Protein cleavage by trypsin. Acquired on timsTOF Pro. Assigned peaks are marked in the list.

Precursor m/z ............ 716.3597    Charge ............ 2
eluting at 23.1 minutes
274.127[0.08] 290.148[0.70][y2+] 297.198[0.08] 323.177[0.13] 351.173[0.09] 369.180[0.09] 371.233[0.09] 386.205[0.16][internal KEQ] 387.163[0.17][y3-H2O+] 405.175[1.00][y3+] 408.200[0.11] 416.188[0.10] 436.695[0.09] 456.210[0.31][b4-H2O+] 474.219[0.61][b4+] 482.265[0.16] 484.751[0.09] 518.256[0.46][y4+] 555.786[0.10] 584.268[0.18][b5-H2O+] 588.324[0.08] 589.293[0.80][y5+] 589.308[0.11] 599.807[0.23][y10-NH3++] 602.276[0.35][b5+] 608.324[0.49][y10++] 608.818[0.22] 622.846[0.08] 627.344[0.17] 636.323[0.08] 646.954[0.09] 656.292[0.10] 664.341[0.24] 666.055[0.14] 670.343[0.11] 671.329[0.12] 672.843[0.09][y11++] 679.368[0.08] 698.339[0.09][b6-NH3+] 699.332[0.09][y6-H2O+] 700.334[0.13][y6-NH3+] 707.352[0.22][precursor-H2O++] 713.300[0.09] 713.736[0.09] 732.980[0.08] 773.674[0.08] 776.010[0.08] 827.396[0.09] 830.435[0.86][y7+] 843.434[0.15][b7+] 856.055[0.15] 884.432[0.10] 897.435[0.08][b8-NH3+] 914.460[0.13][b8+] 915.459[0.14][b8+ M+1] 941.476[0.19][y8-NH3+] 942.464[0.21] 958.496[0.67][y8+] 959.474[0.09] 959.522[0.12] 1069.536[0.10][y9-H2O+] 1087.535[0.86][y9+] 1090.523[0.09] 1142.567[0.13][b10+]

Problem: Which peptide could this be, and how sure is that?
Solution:
#1 SEKEQLQALN(deam)DR	0.99

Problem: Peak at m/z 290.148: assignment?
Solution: That peak, m/z 290.148, is y2+: the last 2 residues (DR), charge 1+.

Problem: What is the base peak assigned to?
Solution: The ion observed at m/z 405.175 is y3+. It represents the last 3 residues (NDR), charge 1+.